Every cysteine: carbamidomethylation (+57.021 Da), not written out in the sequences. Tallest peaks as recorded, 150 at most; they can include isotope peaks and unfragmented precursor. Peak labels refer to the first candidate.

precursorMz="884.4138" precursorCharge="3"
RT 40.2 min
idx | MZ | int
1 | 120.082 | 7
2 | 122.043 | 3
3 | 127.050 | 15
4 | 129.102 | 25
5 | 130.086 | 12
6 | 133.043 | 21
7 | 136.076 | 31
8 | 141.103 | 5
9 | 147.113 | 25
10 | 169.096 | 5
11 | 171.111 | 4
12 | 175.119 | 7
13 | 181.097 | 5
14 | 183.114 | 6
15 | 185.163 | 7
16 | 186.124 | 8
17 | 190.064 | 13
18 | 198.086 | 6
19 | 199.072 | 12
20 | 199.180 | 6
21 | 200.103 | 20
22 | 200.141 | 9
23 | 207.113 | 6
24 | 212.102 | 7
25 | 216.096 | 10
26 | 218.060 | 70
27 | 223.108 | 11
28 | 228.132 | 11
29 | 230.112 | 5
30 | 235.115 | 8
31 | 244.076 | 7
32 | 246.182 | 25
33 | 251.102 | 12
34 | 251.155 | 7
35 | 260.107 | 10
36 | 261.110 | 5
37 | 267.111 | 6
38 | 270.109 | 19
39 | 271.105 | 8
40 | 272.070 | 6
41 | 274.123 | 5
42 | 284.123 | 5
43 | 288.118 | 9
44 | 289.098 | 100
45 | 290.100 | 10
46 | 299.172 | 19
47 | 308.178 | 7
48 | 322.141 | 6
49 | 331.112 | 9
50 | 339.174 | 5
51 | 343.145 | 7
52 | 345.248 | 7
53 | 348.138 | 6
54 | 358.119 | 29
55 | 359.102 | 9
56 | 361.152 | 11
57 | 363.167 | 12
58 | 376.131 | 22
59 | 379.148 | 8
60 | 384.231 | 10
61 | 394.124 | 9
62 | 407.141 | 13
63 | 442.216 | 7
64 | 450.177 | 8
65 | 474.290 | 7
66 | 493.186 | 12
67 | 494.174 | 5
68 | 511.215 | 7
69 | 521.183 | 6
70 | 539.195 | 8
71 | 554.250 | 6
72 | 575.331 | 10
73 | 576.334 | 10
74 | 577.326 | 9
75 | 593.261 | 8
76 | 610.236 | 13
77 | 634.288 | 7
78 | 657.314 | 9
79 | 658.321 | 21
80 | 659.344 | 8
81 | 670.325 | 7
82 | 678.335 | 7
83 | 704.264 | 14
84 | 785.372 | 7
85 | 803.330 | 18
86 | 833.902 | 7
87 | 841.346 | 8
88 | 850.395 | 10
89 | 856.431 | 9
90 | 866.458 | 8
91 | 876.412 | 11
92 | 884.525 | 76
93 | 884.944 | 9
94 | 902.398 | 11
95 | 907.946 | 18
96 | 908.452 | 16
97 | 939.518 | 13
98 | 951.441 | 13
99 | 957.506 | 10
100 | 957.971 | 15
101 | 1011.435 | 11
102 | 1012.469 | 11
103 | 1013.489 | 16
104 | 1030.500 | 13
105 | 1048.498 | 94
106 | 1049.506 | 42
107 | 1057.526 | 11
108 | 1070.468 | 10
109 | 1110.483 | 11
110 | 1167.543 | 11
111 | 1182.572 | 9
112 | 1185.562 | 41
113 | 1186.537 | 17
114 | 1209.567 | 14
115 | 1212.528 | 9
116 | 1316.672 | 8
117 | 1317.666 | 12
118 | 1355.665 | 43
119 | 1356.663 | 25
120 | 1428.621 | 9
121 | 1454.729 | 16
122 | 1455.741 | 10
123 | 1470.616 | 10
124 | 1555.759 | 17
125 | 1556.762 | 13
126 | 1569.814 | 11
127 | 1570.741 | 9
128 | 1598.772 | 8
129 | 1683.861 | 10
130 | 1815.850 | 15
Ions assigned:
  147.113 y1 +K
  246.182 y2 +V
  345.248 y3 +V
  474.290 y4 +E
  850.395 y7 +CSE
  951.441 y8 +T
  1048.498 y9 +P
  1185.562 y10 +H
  1355.665 y12 +GI
  678.335 y12^2
  1454.729 y13 +V
  1555.759 y14 +T
  1683.861 y15 +Q
  907.946 y16^2 +M
  218.060 b2 +CG
  289.098 b3 +A
  376.131 b4 +S
  539.195 b5 +Y
  610.236 b6 +A
  129.102 y1-H2O
  130.086 y1-NH3
  1030.500 y9-H2O
  1167.543 y10-H2O
  833.902 y15-NH3^2
  358.119 b4-H2O
  521.183 b5-H2O
  133.043 a1
  190.064 a2
  171.111 internal-GI
  198.086 internal-GAS-H2O
  200.103 internal-AQ
  212.102 internal-QT-H2O
  216.096 internal-GAS
  223.108 internal-SY-CO
  230.112 internal-QT
  251.102 internal-SY
  260.107 internal-MQ
  299.172 internal-AQV
  322.141 internal-ASY
  343.145 internal-MQT-H2O
  361.152 internal-MQT
  363.167 internal-YAQ
  136.076 imm. Y
  290.100 b3 isotope
  908.452 y16^2 isotope
  1049.506 y9 isotope
  1356.663 y12 isotope
  1455.741 y13 isotope
  1556.762 y14 isotope
Possible identities: {"CGASYAQVMQTVGIHPTCSEEVVK": "confident"}
Molecular formula: C111H179N31O38S3
Precursor error: +0.2 ppm
Share of listed intensity explained: 54%
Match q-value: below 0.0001
Source protein: Thioredoxin reductase 2, mitochondrial (Txnrd2, Q9JLT4)
Observed mass: 2650.220 Da
Residues the ladder does not order: C1-G2, Q7-V8, G13-I14, C18-E20

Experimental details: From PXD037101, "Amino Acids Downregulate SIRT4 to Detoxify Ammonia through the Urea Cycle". Taxonomy: Mus musculus. The study asks how amino acids regulate ammonia removal and shows that SIRT4 removes lysine carbamylation from ornithine transcarbamylase (OTC K307) to inactivate it. These two runs are carbamyl-lysine-enriched peptide analyses of mouse liver, used to screen for carbamylated proteins. The sample: material: liver; extract: carbamyl-lysine peptide immunoenrichment. Cleaved with trypsin. Acquired on Orbitrap Fusion Lumos with HCD.